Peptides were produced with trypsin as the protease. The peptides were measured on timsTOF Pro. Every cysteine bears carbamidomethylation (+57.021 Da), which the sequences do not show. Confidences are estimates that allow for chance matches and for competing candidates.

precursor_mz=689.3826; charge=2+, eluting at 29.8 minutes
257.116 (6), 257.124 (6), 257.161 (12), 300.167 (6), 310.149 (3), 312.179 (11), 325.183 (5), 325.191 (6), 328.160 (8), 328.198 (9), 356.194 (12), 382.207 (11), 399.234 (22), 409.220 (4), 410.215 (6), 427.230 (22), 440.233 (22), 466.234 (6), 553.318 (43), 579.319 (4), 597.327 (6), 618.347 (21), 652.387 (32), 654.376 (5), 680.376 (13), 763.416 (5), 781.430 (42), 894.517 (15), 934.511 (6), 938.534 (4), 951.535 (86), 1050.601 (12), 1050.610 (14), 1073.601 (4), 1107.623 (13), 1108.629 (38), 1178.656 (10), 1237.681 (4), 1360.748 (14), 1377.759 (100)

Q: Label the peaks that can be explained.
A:
  312.179 y2
  440.233 y3
  553.318 y4
  652.387 y5
  781.430 y6
  894.517 y7
  951.535 y8
  1050.601 y9
  1107.623 y10
  1178.656 y11
  618.347 y12^2
  328.160 b5
  427.230 b6
  597.327 b8
  938.534 b11
  763.416 y6-H2O
  934.511 y8-NH3
  310.149 b5-H2O
  409.220 b6-H2O
  466.234 b7-H2O
  579.319 b8-H2O
  300.167 a5
  399.234 a6
  680.376 p-H2O^2
  1377.759 p
  257.124 int AGAG

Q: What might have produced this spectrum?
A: AAGAGVGLEVIQHR
Match probability: 99%

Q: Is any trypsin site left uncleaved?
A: No missed sites.

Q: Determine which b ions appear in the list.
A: b5, b6, b8 and b11.